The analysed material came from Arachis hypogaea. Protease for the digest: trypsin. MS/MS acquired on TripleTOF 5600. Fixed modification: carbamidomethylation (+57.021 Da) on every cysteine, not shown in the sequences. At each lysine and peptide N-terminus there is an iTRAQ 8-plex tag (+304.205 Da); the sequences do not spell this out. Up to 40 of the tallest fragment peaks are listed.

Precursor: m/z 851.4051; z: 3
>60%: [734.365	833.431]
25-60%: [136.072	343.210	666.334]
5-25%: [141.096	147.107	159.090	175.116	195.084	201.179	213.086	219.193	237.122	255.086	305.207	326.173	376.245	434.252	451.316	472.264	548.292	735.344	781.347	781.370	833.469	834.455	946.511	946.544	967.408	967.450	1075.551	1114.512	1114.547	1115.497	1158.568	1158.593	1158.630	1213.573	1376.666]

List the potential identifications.
EGGADVIETYVFWN[+0.9840]GHEPAR [99%]

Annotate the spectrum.
mz,ion
175.116,y1
343.210,y3
666.334,y6
781.347,y7
967.450,y8
1114.512,y9
1213.573,y10
434.252,b1
548.292,b3
734.365,b5
833.431,b6
946.511,b7
1075.551,b8
1158.593,b9-H2O
159.090,Imm-W